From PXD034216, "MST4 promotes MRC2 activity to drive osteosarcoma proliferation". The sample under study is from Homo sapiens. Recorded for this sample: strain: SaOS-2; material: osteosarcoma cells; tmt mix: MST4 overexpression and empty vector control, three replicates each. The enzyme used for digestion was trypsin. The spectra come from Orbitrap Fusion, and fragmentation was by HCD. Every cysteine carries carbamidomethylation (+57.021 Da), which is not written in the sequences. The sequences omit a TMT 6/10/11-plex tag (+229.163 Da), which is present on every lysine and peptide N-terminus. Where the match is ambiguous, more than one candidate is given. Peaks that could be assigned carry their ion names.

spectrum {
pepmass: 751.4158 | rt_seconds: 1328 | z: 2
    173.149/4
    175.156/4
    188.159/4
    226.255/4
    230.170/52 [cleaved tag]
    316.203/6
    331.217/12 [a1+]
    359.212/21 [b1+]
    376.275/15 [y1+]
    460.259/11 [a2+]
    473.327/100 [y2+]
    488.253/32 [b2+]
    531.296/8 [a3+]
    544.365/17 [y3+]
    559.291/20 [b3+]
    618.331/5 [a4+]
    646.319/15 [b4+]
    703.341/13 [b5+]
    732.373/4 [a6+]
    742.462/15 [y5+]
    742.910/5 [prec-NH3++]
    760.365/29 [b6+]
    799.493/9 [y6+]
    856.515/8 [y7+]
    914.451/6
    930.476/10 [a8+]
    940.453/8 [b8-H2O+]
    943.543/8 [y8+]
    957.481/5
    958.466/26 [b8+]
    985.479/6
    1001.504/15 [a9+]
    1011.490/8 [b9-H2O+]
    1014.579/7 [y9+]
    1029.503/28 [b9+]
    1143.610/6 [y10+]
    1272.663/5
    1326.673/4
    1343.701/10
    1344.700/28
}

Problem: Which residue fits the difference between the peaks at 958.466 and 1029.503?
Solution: That is a gap of 71.037, so it matches alanine (A) (residue mass 71.037).

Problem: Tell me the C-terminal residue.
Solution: Lysine [K].

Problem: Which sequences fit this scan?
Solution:
1) EEASGGPTAPK | 99%

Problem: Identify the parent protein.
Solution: Vasodilator-stimulated phosphoprotein (VASP, P50552), residues 242 to 252.

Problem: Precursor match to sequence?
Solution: That is an error of -1.3 ppm, since the calculated m/z is 751.4168.

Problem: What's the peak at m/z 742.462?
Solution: The signal at m/z 742.462 corresponds to y5+, namely the last 5 residues (PTAPK), charge 1+.